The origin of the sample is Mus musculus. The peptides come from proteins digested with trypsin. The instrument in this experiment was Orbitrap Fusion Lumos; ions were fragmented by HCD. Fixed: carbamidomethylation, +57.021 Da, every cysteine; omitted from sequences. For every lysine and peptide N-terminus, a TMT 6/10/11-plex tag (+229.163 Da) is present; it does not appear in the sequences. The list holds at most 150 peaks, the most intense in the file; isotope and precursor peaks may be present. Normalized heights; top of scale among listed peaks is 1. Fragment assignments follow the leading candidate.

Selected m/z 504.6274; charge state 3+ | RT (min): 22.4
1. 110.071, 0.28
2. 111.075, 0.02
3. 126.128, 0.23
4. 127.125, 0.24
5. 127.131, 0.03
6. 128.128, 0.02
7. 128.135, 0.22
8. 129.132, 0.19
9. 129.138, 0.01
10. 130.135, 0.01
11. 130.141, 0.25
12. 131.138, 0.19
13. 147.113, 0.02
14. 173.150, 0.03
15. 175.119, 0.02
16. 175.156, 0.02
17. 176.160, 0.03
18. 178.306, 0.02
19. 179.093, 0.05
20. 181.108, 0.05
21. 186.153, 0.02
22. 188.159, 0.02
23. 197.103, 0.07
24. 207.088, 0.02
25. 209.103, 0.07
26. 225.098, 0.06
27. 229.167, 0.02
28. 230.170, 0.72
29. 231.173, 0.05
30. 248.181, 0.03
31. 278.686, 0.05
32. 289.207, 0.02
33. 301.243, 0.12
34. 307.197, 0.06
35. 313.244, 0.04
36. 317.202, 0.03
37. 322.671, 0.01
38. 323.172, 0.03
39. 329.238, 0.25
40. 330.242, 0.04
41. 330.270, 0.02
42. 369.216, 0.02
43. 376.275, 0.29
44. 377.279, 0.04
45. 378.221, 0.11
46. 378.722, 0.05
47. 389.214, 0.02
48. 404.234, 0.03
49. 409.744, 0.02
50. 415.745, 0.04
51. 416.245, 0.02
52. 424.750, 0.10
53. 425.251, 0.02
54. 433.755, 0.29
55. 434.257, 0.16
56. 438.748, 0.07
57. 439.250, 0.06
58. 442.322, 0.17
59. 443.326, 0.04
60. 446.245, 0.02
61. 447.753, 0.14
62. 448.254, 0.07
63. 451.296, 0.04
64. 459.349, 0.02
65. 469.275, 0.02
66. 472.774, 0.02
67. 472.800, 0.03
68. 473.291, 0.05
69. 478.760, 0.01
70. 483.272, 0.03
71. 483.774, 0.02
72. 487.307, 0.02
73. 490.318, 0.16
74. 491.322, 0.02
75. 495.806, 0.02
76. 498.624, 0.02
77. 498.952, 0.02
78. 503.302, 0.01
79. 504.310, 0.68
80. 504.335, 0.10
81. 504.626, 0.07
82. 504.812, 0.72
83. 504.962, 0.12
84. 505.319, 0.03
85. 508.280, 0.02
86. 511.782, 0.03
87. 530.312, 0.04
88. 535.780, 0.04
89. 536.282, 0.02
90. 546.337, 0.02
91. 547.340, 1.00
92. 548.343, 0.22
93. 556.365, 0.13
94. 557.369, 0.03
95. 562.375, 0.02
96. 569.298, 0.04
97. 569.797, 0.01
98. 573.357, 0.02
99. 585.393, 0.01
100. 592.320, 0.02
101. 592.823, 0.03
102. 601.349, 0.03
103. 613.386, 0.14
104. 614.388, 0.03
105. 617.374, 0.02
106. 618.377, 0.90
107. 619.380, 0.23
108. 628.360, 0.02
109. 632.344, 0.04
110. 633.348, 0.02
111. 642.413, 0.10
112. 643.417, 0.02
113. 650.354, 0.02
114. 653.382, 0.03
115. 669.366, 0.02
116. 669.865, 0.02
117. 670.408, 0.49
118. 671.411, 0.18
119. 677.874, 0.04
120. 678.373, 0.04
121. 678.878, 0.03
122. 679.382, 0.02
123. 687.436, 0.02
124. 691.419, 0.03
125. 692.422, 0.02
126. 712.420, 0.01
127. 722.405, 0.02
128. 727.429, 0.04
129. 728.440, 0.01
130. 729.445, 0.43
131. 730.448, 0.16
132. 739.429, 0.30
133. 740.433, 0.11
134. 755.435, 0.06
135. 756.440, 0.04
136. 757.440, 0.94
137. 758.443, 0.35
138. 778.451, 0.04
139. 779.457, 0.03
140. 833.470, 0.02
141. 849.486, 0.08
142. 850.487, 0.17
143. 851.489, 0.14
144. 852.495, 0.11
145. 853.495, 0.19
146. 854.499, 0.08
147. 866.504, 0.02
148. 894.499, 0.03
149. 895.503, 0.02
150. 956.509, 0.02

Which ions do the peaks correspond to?
547.340: y3; 757.440: b6; 618.377: y4; 230.170: intact tag; 670.408: b5; 729.445: a6; 758.443: b6 isotope; 739.429: b6-H2O; 376.275: y1; 110.071: imm. H; 130.141: reporter; 329.238: b1; 127.125: reporter; 619.380: y4 isotope; 126.128: reporter; 548.343: y3 isotope; 128.135: reporter; 131.138: reporter; 129.132: reporter; 671.411: b5 isotope; 442.322: b2; 730.448: a6 isotope; 490.318: y2; 447.753: b7++; 613.386: b4; 556.365: b3; 301.243: a1; 504.962: prec+++ isotope; 740.433: b6-H2O isotope; 378.221: y5++; 642.413: a5; 448.254: b7++ isotope; 197.103: int(SH-CO); 438.748: b7-H2O++; 504.626: prec+++; 209.103: int(HA); 755.435: y5; 439.250: b7-H2O++ isotope; 225.098: int(SH); 181.108: int(HA-CO); 378.722: y5++ isotope; 231.173: intact tag isotope; 473.291: y2-NH3; 535.780: y9++; 756.440: prec++; 330.242: b1 isotope; 443.326: b2 isotope; 377.279: y1 isotope; 530.312: y3-NH3; 894.499: b7; 601.349: y4-NH3; 483.272: b8++; 557.369: b3 isotope; 614.388: b4 isotope; 653.382: b5-NH3; 127.131: reporter; 511.782: b9++; 956.509: y8; 866.504: a7; 491.322: y2 isotope; 498.624: prec-H2O+++; 643.417: a5 isotope; 536.282: y9++ isotope; 207.088: int(SH-H2O); 128.128: reporter; 895.503: b7 isotope; 498.952: prec-NH3+++; 592.320: y10++; 111.075: imm. H isotope; 483.774: b8++ isotope; 585.393: a4; 478.760: y8++; 130.135: reporter; 129.138: reporter

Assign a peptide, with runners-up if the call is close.
VINGGSHAGNK - 0.99

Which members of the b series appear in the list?
b1, b2, b3, b4, b5, b6, b7, b8 and b9.

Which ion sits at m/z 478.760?
Peak at m/z 478.760, assigned y8++: the last 8 residues (GGSHAGNK), charge 2+.

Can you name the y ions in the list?
y1, y2, y3, y4, y5, y8, y9 and y10.

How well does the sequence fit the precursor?
Calculated m/z 504.6280 implies an error of -1.2 ppm.